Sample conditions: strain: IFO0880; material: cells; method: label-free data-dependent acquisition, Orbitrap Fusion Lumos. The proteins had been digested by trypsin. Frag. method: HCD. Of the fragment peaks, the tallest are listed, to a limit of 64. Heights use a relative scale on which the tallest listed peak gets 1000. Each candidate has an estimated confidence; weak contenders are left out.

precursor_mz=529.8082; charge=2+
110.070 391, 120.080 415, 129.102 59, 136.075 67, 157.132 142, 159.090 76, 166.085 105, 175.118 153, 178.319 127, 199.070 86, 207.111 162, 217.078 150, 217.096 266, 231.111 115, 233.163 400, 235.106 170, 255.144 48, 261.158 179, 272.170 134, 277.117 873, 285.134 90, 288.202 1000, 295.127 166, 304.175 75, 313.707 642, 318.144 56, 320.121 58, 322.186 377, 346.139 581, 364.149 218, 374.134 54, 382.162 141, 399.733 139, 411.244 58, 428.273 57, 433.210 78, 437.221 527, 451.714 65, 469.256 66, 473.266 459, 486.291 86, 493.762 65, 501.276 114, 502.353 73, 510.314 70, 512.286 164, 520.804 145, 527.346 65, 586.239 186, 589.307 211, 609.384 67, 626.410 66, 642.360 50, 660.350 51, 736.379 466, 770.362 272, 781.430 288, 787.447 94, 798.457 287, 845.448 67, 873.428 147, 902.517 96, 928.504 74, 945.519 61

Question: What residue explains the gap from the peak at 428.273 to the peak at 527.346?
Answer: The gap comes to 99.073. The residue that fits is valine (V), residue mass 99.068.

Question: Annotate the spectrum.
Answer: [(120.080, "imm. F"), (175.118, "y1"), (233.163, "a2"), (255.144, "y2-NH3"), (261.158, "b2"), (272.170, "y2"), (313.707, "y5²⁺"), (320.121, "internal FGD"), (399.733, "y7²⁺"), (411.244, "y3-NH3"), (428.273, "y3"), (433.210, "b4"), (473.266, "y8²⁺"), (510.314, "y4-NH3"), (520.804, "parent-H2O²⁺"), (527.346, "y4"), (609.384, "y5-NH3"), (626.410, "y5"), (781.430, "y7-NH3"), (787.447, "b7"), (798.457, "y7"), (928.504, "y8-NH3"), (945.519, "y8")]

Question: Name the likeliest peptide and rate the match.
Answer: LFGDVVRPR (0.99)